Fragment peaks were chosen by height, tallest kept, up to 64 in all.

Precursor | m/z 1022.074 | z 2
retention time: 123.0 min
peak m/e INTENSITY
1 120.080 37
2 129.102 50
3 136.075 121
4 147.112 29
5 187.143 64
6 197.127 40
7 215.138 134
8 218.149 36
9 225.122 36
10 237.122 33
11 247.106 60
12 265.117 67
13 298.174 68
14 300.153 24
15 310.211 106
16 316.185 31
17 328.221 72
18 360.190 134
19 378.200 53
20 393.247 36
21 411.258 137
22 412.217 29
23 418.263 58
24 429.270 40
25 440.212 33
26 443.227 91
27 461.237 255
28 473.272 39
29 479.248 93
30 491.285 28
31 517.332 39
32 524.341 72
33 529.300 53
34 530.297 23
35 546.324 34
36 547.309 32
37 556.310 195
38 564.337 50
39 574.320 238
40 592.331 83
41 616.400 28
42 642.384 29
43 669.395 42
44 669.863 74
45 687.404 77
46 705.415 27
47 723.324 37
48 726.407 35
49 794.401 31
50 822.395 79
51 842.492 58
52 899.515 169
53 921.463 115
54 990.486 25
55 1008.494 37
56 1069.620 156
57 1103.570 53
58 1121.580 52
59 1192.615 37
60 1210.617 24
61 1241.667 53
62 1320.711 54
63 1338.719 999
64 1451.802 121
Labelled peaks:
| m/z | ion |
|---|---|
| 147.112 | y1 |
| 218.149 | y2 |
| 418.263 | y4 |
| 517.332 | y5 |
| 616.400 | y6 |
| 842.492 | y8 |
| 899.515 | y9 |
| 1069.620 | y11 |
| 1241.667 | y13 |
| 1338.719 | y14 |
| 669.863 | y14²⁺ |
| 1451.802 | y15 |
| 726.407 | y15²⁺ |
| 265.117 | b2 |
| 378.200 | b3 |
| 479.248 | b4 |
| 592.331 | b5 |
| 705.415 | b6 |
| 129.102 | y1-H2O |
| 1320.711 | y14-H2O |
| 247.106 | b2-H2O |
| 360.190 | b3-H2O |
| 461.237 | b4-H2O |
| 574.320 | b5-H2O |
| 687.404 | b6-H2O |
| 237.122 | a2 |
| 564.337 | a5 |
| 187.143 | int TI-CO |
| 197.127 | int TI-H2O |
| 215.138 | int TI |
| 298.174 | int TIT-H2O |
| 310.211 | int ITL-H2O |
| 316.185 | int TIT |
| 328.221 | int ITL |
| 429.270 | int TITL |
| 440.212 | int PGDGI |
| 136.075 | immonium Y |
First choice: YTITLLPGDGIGPEVVSIAK (confidence 99%)
Modified residues: none
Chemical formula: C94H155N21O29
Matched intensity: 73%
Bonds covered: 14 of 19
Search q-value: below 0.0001
Measured neutral mass: 2042.133 Da
Stretches of unproven order: Y1-T2, G8-D9, G10-I11, P13-E14, S17-I18

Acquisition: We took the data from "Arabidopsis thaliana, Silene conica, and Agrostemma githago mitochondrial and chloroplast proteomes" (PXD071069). Experimental condition: organism: Arabidopsis thaliana; strain: Col-0; material: purified chloroplasts from rosette leaves; time: about 9 weeks after sowing; medium: potting mix, short day (10 h light); extract: PreOmics iST lysis, S-trap tryptic digest. Peptides were generated by digestion with trypsin. Fragmentation: HCD; instrument: Q Exactive HF.